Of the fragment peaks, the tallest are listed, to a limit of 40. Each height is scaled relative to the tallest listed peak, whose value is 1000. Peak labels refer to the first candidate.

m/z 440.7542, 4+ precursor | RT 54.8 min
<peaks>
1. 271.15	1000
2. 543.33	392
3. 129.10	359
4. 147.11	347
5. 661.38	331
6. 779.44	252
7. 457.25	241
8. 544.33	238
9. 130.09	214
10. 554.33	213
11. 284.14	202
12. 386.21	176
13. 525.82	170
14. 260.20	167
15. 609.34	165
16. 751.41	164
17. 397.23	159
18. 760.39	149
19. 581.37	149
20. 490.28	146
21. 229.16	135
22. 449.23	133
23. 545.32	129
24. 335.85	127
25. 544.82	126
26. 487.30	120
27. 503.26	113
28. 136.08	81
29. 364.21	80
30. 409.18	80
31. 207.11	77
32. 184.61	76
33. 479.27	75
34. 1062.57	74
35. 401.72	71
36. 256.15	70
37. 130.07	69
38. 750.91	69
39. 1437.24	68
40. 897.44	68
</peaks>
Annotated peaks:
147.11  y1
260.20  y2
543.33  y4
581.37  y9^2
661.38  y10^2
271.15  b2
184.61  b3^2
503.26  b8^2
335.85  b8^3
609.34  b10^2
750.91  b12^2
129.10  y1-18
130.09  y1-17
256.15  internal PW-28
284.14  internal PW
397.23  internal PWL
First choice: RNPAC(cam)LHRLVPWLK
Reliability: near certain, 99%
Mods: carbamidomethylation on C5; Chemical formula: C80H130N26O17S; Theoretical neutral mass: 1758.9828 Da; Mass error: +2.8 ppm; Intensity explained: 56%; Cleavages seen: 8 of 13; Source protein: E3 ubiquitin-protein ligase Topors (TOPORS, Q9NS56); Location: 288-301; Measured neutral mass: 1758.988 Da

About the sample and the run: The sample derives from Homo sapiens. Recorded for this sample: strain: U2OS; treatment: hydroxyurea; time: 2 h; extract: His10-SUMO-2 conjugate purification (denaturing). Digestion: trypsin. Fragmentation | HCD.